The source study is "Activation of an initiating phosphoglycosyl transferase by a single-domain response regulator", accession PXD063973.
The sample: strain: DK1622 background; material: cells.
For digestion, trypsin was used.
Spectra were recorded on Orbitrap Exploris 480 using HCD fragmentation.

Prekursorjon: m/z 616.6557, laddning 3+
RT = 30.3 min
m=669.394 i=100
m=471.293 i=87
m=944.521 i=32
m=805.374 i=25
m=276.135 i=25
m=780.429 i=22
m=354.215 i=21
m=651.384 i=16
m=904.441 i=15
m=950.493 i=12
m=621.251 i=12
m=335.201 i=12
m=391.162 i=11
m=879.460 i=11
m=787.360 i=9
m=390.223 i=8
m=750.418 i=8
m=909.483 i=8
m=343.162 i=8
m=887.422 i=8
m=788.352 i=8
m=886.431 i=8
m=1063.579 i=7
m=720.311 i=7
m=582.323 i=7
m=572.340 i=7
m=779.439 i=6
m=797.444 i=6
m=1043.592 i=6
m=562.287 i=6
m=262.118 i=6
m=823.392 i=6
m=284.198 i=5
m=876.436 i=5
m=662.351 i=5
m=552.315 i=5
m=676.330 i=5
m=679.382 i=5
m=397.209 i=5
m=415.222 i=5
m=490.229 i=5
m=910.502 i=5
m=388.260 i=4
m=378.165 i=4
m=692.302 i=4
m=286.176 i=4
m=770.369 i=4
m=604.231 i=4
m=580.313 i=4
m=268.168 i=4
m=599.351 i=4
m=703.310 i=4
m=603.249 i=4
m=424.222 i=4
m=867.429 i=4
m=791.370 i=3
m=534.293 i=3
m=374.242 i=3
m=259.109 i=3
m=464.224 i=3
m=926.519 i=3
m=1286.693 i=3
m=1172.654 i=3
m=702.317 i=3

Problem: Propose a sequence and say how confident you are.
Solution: AITEFNEVFQPTPGAKV
How sure: 0.99
Also possible: none found

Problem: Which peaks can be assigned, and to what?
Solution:
int. FN	262.12
b3-H2O	268.17
int. FQ	276.14
b3	286.18
y7++	335.20
int. NEV	343.16
int. PGAK	354.22
y4	374.24
int. TEF	378.17
y8-H2O++	390.22
int. EFN	391.16
b4-H2O	397.21
b4	415.22
int. QPTP	424.22
y5	471.29
int. FNEV	490.23
a5	534.29
int. PTPGAK	552.32
b5	562.29
y6	572.34
y7-H2O	651.38
y7	669.39
b6	676.33
y8-H2O	779.44
y8-NH3	780.43
b7-H2O	787.36
b7-NH3	788.35
b7	805.37
b8-H2O	886.43
b8-NH3	887.42
b8	904.44
y9-H2O	926.52
y9	944.52
y10	1043.59

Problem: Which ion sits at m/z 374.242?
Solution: The peak at m/z 374.242 is assigned to y4, which represents the last 4 residues (GAKV), charge 1+.

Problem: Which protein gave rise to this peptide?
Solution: ATP synthase subunit alpha (atpA, Q1CWT2), residues 499 to 515.

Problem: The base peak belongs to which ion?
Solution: Identity of m/z 669.394: y7 - the last 7 residues (PTPGAKV), charge 1+.

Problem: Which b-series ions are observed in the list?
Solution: b3, b4, b5, b6, b7 and b8.